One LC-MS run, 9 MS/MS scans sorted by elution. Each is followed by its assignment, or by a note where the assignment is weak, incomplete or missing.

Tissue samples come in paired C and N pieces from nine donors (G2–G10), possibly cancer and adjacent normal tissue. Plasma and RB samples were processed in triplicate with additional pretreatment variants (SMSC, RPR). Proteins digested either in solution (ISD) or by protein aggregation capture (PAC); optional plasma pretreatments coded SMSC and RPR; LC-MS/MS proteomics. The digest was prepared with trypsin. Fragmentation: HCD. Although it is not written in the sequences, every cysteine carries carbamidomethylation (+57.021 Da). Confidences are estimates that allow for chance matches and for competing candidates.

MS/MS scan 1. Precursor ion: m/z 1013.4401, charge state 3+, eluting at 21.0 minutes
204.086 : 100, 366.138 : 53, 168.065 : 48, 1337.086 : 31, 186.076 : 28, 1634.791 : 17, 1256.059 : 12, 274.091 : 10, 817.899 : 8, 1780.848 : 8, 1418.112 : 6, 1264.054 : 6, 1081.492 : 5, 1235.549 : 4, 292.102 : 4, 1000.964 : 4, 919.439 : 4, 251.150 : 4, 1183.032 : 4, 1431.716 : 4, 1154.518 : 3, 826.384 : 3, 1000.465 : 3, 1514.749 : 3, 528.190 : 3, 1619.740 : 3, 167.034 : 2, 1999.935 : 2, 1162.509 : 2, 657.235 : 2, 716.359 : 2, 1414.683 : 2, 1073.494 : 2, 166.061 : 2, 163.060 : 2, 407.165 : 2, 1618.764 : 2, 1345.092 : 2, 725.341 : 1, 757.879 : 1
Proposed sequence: IHQNITYQVCR plus an N-glycan near 1607 Da; its composition is open (confidence 90%)
Labelled peaks: y5 725.341 | y6 826.384 | b2 251.150 | HexNAc-2H2O oxonium 168.065 | HexNAc-H2O oxonium 186.076 | HexNAc oxonium 204.086 | HexHexNAc oxonium 366.138 | Hex2HexNAc oxonium 528.190 | Y0(2+) 716.359 | Y1(2+) 817.899 | Y2(2+) 919.439 | Y3(2+) 1000.465 | Y4(2+) 1081.492 | Y5(2+) 1162.509 | Y0 1431.716 | Y1 1634.791 | Y1+Fuc 1780.848 | Y3 1999.935 | Y3(2+) isotope 1000.964

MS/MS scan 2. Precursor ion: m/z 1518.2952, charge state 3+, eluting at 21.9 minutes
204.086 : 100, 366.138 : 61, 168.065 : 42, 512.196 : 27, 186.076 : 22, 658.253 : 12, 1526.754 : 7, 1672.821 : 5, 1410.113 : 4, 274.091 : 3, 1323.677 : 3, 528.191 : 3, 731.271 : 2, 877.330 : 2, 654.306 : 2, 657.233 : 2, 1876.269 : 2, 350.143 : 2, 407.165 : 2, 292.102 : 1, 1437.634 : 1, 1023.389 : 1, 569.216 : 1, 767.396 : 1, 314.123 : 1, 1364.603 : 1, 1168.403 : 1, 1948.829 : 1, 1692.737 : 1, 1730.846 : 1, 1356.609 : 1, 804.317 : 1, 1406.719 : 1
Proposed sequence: IVNETLYENTK, glycosylated (about 3227 Da of glycan, composition uncertain), taking the precursor as the M+2 isotope peak (confidence 90%)
Labelled peaks: y5 654.306 | y6 767.396 | HexNAc-2H2O oxonium 168.065 | HexNAc-H2O oxonium 186.076 | HexNAc oxonium 204.086 | NeuAc-H2O oxonium 274.091 | NeuAc oxonium 292.102 | HexHexNAc oxonium 366.138 | HexHexNAcFuc oxonium 512.196 | Hex2HexNAc oxonium 528.191 | HexHexNAcNeuAc oxonium 657.233 | Y0 1323.677 | Y1 1526.754 | Y1+Fuc 1672.821

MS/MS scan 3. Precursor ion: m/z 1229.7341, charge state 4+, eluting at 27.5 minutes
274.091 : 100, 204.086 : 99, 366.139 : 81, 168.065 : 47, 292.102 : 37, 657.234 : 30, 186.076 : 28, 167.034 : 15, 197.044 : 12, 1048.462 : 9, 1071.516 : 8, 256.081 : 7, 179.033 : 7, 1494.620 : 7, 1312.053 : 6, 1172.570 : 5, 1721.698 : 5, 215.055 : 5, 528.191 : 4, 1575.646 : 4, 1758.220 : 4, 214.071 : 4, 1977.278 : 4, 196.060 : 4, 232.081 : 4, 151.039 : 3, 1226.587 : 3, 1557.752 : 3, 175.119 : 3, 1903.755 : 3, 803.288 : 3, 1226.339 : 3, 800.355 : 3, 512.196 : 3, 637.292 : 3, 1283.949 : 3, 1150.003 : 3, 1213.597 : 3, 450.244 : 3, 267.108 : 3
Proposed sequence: EHEGAIYPDNTTDFQR carrying about 3023 Da of N-glycan of unsettled composition (confidence 90%)
Labelled peaks: y1 175.119 | y3 450.244 | b2 267.108 | b6 637.292 | b7 800.355 | HexNAc-2H2O oxonium 168.065 | HexNAc-H2O oxonium 186.076 | HexNAc oxonium 204.086 | NeuAc-H2O oxonium 274.091 | NeuAc oxonium 292.102 | HexHexNAc oxonium 366.139 | Hex2HexNAc oxonium 528.191 | HexHexNAcNeuAc oxonium 657.234 | Y1(2+) 1048.462 | Y2(2+) 1150.003 | Y4(2+) 1312.053

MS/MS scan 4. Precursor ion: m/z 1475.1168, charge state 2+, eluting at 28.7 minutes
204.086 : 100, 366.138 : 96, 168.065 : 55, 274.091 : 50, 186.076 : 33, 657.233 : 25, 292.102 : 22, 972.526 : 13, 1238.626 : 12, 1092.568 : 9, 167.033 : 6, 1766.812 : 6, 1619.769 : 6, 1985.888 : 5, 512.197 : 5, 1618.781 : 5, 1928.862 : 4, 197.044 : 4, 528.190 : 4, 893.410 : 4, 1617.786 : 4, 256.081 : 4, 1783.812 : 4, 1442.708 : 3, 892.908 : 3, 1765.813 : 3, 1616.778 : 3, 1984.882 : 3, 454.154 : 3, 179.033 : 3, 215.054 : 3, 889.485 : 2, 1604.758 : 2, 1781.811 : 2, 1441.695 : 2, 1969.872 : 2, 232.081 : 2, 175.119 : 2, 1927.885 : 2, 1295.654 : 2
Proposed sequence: no reliable match

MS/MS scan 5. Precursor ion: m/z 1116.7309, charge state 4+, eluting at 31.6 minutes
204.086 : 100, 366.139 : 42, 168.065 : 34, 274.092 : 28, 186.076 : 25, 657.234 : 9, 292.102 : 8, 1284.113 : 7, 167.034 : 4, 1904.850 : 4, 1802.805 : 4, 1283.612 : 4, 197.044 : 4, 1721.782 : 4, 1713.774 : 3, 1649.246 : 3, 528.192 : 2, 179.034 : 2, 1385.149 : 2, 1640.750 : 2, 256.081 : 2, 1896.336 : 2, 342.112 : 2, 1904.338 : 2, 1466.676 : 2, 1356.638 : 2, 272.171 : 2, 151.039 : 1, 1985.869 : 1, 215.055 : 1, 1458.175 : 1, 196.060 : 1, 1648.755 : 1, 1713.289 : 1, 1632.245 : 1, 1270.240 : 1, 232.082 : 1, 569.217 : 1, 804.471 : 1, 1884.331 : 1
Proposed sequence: not identified

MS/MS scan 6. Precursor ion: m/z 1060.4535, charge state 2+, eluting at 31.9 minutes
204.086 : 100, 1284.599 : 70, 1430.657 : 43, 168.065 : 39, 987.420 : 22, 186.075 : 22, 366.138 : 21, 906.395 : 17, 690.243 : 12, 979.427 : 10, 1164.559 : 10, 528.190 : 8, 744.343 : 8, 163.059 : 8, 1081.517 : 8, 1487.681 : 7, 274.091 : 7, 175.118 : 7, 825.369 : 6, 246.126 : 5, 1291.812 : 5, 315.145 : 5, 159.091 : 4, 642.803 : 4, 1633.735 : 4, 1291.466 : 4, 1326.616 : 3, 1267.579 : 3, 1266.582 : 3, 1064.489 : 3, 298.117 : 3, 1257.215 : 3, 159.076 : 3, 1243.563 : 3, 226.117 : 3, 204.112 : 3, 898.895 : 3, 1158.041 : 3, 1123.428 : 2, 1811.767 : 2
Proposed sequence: WQMNFTVR plus an N-glycan near 1038 Da; its composition is open (confidence 90%)
Labelled peaks: y1 175.118 | b2 315.145 | b2-17 298.117 | HexNAc-2H2O oxonium 168.065 | HexNAc-H2O oxonium 186.075 | HexNAc oxonium 204.086 | HexHexNAc oxonium 366.138 | Hex2HexNAc oxonium 528.190 | Y1(2+) 642.803 | Y2(2+) 744.343 | Y3(2+) 825.369 | Y4(2+) 906.395 | Y5(2+) 987.420 | Y0 1081.517 | Y1 1284.599 | Y1+Fuc 1430.657 | Y2 1487.681 | Y2+Fuc 1633.735 | Y4 1811.767 | imm(W) 159.091

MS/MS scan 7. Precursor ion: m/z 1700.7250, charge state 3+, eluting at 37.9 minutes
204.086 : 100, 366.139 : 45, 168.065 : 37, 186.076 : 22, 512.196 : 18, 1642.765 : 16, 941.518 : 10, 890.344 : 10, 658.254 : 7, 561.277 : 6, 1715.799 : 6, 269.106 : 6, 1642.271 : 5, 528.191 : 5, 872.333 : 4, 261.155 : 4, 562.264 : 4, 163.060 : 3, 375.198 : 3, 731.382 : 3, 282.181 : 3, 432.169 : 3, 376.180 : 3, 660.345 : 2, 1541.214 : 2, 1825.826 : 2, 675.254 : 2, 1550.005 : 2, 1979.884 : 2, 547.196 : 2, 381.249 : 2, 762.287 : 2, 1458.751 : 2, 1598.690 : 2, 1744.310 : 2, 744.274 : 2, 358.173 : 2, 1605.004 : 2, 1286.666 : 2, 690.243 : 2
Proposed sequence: unassigned

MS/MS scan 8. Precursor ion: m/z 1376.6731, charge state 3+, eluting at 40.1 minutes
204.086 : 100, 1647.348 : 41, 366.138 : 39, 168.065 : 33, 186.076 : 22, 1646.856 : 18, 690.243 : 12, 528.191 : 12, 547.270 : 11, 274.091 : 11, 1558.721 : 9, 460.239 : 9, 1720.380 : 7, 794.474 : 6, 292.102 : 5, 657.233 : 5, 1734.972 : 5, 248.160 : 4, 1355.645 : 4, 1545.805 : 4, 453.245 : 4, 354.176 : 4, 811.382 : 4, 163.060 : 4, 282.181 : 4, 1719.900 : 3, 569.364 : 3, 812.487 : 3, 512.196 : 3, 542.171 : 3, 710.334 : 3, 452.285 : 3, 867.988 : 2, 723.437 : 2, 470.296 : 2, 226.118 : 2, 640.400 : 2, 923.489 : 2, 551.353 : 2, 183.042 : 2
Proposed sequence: unknown

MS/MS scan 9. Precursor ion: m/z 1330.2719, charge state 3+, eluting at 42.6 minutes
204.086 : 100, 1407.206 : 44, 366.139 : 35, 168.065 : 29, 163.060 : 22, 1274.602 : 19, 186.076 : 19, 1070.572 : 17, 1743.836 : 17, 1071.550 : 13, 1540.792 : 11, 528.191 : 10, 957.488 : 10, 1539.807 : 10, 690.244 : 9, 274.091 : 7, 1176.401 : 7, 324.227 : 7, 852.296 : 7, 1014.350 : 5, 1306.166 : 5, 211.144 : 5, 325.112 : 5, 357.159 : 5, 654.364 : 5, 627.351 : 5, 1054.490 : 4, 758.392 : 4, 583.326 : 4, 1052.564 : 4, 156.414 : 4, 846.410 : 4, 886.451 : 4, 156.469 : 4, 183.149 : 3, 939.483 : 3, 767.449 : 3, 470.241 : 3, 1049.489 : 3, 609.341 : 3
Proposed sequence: no reliable match